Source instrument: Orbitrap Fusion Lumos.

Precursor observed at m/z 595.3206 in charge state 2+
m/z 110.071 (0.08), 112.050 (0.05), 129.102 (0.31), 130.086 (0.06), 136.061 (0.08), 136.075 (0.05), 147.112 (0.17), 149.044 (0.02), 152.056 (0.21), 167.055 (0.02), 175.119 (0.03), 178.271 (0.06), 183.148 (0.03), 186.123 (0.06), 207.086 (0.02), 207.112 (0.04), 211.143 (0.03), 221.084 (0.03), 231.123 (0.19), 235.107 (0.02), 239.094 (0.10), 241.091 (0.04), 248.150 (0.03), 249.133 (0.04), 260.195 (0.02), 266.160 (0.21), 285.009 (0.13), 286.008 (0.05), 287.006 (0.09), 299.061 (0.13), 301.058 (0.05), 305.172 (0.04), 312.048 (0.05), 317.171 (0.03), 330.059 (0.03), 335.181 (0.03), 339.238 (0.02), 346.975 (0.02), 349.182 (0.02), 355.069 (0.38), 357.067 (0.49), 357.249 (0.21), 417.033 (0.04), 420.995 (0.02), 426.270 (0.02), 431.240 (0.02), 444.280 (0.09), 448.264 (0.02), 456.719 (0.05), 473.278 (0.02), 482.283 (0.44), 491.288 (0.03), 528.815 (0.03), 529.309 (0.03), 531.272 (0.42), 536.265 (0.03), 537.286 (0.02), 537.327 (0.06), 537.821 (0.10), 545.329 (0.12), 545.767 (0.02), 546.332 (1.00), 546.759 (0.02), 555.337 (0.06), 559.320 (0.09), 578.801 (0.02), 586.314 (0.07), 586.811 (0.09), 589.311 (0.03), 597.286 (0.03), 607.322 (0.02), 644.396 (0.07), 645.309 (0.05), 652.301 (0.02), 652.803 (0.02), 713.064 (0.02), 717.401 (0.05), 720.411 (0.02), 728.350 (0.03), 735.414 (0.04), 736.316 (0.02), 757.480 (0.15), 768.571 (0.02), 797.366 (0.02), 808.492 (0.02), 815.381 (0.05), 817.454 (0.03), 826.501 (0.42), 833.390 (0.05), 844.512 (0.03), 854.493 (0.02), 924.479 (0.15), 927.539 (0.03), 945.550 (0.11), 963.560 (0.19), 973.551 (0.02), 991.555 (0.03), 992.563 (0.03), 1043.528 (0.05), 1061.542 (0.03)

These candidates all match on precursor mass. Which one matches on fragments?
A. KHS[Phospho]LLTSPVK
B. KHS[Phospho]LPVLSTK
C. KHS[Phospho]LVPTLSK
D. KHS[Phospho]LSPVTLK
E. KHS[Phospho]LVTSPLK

E. Totals of matched b and y ions: 8 for A, 10 for B, 11 for C, 9 for D and 14 for E.

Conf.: confident, 99%
Annotation:
ion	m/z
imm. H	110.071
y_1-H2O+	129.102
y_1-NH3+	130.086
y_1+	147.112
internal-PL-CO	183.148
internal-PL	211.143
b_2-H2O+	248.150
b_2-NH3+	249.133
y_2+	260.195
b_2+	266.160
b_3-H3PO4+	335.181
y_3-H2O+	339.238
y_3+	357.249
y_4-H2O+	426.270
y_4+	444.280
b_4-H3PO4+	448.264
b_8-H2O++	456.719
b_9-H3PO4++	473.278
y_9-H3PO4++	482.283
y_9++	531.272
y_5+	545.329
parent-H3PO4++	546.332
parent-H2O++	586.314
parent-NH3++	586.811
y_6+	644.396
b_5+	645.309
b_6-H2O+	728.350
b_7-H3PO4+	735.414
y_7+	757.480
b_7-H2O+	815.381
y_8-H3PO4+	826.501
b_7+	833.390
y_8+	924.479
b_9-H3PO4+	945.550
y_9-H3PO4+	963.560
b_9+	1043.528
y_9+	1061.542